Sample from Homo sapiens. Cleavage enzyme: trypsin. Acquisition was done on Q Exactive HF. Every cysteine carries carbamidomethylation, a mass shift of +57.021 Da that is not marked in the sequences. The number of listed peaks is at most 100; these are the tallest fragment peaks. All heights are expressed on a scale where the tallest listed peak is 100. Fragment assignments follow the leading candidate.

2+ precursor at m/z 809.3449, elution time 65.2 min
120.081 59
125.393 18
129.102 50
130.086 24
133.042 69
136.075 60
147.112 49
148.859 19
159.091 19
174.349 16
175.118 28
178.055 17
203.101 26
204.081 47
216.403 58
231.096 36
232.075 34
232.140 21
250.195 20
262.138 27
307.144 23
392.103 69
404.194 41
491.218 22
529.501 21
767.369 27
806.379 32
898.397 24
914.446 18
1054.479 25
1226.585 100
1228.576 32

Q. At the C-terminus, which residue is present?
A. Arginine, R.

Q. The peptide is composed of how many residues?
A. Number of residues: 14.

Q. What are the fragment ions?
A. y1 +R 175.118; y2 +G 232.140; y5 +GSD 491.218; y7 +YL 767.369; y8 +F 914.446; y11 +PTN 1226.585; b2 +CA 232.075; b3 +C 392.103; a1 133.042; a2 204.081; Imm-F 120.081; Imm-Y 136.075

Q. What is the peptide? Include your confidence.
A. CACPTNFYLGSDGR
How sure: 99%
Lower-ranked matches: none in contention